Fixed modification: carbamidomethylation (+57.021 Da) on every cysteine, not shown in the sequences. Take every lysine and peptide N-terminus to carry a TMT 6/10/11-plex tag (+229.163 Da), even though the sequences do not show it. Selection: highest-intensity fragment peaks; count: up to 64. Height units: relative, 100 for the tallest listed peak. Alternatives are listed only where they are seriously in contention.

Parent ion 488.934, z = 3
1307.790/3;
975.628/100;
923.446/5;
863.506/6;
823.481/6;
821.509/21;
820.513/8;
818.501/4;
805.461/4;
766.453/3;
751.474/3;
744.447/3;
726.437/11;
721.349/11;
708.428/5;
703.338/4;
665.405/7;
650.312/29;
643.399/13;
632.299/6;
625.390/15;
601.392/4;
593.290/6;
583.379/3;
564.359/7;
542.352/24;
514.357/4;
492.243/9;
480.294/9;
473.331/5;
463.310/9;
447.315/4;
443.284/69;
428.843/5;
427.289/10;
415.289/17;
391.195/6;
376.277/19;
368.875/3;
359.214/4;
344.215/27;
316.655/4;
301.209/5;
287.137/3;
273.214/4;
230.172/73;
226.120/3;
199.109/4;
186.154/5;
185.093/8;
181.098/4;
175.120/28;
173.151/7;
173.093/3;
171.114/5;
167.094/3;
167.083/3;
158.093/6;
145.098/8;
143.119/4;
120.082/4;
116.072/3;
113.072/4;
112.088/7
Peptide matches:
#1 NVVTTAGTTSER | 0.99
Molecular formula: C57[13C]4H106N17[15N]O23
Theoretical neutral mass: 1463.7783 Da
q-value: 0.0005
Protein match: ABC-type transporter, periplasmic component: PAAT family (H16_A0472, Q0KEE9)
Observed mass: 1463.780 Da
Fragment matches: 230.17 cleaved tag, 443.28 b(2), 650.31 y(6), 175.12 y(1), 344.22 b(1), 542.35 b(3), 415.29 a(2), 625.39 b(4)-H2O, 643.40 b(4), 721.35 y(7), 726.44 b(5)-H2O, 492.24 y(4), 145.10 internal-TA-CO, 112.09 imm R-NH3, 158.09 y(1)-NH3, 632.30 y(6)-H2O, 391.20 y(3), 593.29 y(5), 923.45 y(9), 514.36 a(3), 703.34 y(7)-H2O, 316.66 y(6)-H2O^2, 744.45 b(5), 287.14 y(2)-NH3, 173.09 internal-TA

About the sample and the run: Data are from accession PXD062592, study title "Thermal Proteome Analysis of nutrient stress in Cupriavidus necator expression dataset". The sample material stems from Cupriavidus necator H16. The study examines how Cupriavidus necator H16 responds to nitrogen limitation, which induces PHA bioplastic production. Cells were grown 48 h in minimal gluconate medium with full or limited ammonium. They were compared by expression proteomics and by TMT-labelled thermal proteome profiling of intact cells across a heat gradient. Experimental condition: strain: H16; material: cells. The protease here was trypsin. Spectrometer: Q Exactive. The peak lists were processed by MaxQuant, which moves fragments of known charge to their 1+ m/z.